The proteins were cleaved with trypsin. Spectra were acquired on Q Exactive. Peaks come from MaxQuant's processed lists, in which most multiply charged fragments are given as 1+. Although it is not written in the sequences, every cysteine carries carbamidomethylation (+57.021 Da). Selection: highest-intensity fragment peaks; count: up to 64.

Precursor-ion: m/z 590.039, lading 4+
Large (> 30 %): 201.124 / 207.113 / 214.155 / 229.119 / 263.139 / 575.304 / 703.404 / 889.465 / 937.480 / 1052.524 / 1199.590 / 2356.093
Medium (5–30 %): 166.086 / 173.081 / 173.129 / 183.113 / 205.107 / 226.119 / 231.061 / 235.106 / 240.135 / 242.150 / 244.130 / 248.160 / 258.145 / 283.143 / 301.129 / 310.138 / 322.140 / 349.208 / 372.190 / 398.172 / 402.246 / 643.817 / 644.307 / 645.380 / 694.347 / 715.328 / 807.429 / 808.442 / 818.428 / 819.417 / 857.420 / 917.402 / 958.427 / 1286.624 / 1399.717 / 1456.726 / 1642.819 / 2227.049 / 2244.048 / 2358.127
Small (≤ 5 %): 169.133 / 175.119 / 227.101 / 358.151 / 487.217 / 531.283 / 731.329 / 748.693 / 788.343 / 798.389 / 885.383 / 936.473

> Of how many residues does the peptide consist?
Peptide length = 20 residues.

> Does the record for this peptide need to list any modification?
None.

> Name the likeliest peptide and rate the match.
LDDEKNWGLSFYADKPETTK
Match confidence: 99%

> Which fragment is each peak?
575.30	y5
889.47	y8
1052.52	y9
207.11	int(SF-CO)
1199.59	y10
201.12	a2
229.12	b2
703.40	y6
818.43	y7
643.82	y11++
235.11	int(SF)
240.14	int(EK-H2O)
2244.05	y19
1456.73	y13
644.31	b11-H2O++
1286.62	y11
349.21	y3
231.06	int(DD)
258.15	int(EK)
248.16	y2
2227.05	y19-NH3
301.13	int(NW)
244.13	int(DK)
958.43	b8
1642.82	y14
1399.72	y12
372.19	int(EKN)
715.33	b6
398.17	int(SFY)
227.10	int(PE)
748.69	y19+++
487.22	int(DEKN)
358.15	int(NWG)

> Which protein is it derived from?
Alpha-1-acid glycoprotein 2 (ORM2, P19652), residues 134 to 153.

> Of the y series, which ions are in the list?
y2, y3, y5, y6, y7, y8, y9, y10, y11, y12, y13, y14 and y19.

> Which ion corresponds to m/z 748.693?
At m/z 748.693: y19+++, corresponding to the last 19 residues (DDEKNWGLSFYADKPETTK), charge 3+.